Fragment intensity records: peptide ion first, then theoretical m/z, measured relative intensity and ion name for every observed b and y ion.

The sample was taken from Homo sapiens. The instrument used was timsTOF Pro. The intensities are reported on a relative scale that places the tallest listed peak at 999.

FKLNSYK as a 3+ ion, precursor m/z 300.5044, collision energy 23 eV
310.176: 999 y2+
376.719: 583 y6++
397.208: 336 y3+
503.298: 543 b4+
511.251: 767 y4+
624.335: 839 y5+

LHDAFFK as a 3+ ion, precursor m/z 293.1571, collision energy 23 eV
251.150: 999 b2+
294.181: 776 y2+
366.177: 795 b3+
366.179: 417 b6++
437.214: 912 b4+
627.314: 931 y5+

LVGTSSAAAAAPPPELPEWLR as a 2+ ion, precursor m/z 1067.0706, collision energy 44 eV
458.261: 871 b5+
474.282: 431 y3+
603.325: 999 y4+
616.330: 522 b7+
687.367: 495 b8+
700.378: 440 y5+
758.404: 449 b9+
813.462: 202 y6+
829.441: 385 b10+
900.479: 596 b11+
997.531: 394 b12+
1136.610: 339 y9+
1233.663: 614 y10+
1304.700: 321 y11+
1446.774: 82 y13+

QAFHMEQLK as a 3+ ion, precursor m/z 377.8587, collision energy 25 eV
260.197: 452 y2+
388.255: 615 y3+
393.202: 845 y6++
466.737: 751 y7++
484.230: 606 b4+
502.255: 239 y8++
517.298: 999 y4+
615.271: 580 b5+
648.339: 666 y5+
744.313: 768 b6+
785.397: 751 y6+

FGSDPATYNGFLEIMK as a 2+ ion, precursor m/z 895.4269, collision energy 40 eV
278.153: 999 y2+
407.156: 731 b4+
504.209: 528 b5+
520.280: 203 y4+
575.246: 414 b6+
676.294: 763 b7+
780.432: 455 y6+
837.454: 739 y7+
839.357: 772 b8+
951.497: 479 y8+
1114.560: 495 y9+
1215.608: 357 y10+
1383.698: 430 y12+
1512.701: 422 b14+

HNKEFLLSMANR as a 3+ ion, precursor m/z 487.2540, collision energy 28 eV
328.661: 999 b5++
360.199: 515 y3+
385.203: 652 b6++
491.239: 568 y4+
509.247: 515 b4+
578.271: 562 y5+
656.315: 377 b5+
691.356: 371 y6+
769.399: 389 b6+

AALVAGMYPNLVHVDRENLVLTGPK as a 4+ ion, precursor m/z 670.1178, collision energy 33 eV
256.166: 578 b3+
355.234: 495 b4+
402.235: 281 y4+
515.319: 801 y5+
614.387: 694 y6+
621.346: 561 y11++
739.410: 405 y13++
845.486: 553 y15++
902.507: 917 y16++
951.034: 999 y17++
1098.086: 726 y19++

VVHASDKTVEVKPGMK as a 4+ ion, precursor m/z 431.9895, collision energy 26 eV
278.153: 739 y2+
335.175: 385 y3+
336.203: 465 b3+
432.228: 999 y4+
444.255: 534 y8++
494.778: 571 y9++
560.323: 273 y5+
609.299: 292 b6+
647.362: 385 b12++
737.394: 490 b7+
788.433: 186 y7+
887.502: 205 y8+

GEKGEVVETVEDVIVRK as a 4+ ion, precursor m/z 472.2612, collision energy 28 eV
303.214: 710 y2+
402.282: 570 y3+
479.290: 999 y8++
501.230: 508 b5+
515.366: 473 y4+
600.299: 999 b6+
614.435: 368 y5+
729.462: 596 y6+
858.504: 491 y7+
957.573: 841 y8+

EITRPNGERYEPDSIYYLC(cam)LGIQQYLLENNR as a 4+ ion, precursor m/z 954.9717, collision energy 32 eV
289.162: 513 y2+
299.171: 233 b5++
403.205: 366 y3+
461.243: 383 y7++
525.272: 233 y8++
532.247: 999 y4+
589.302: 301 y9++
645.331: 270 y5+
645.844: 366 y10++
673.328: 311 b11++
674.354: 329 y11++
730.896: 332 y12++
758.416: 250 y6+
810.912: 147 y13++
879.426: 222 b15++
921.479: 195 y7+
960.958: 202 b16++
1042.490: 263 b17++
1049.537: 267 y8+
1099.032: 339 b18++
1177.596: 133 y9+
1179.047: 144 b19++
1264.100: 140 b21++
1384.671: 164 b23++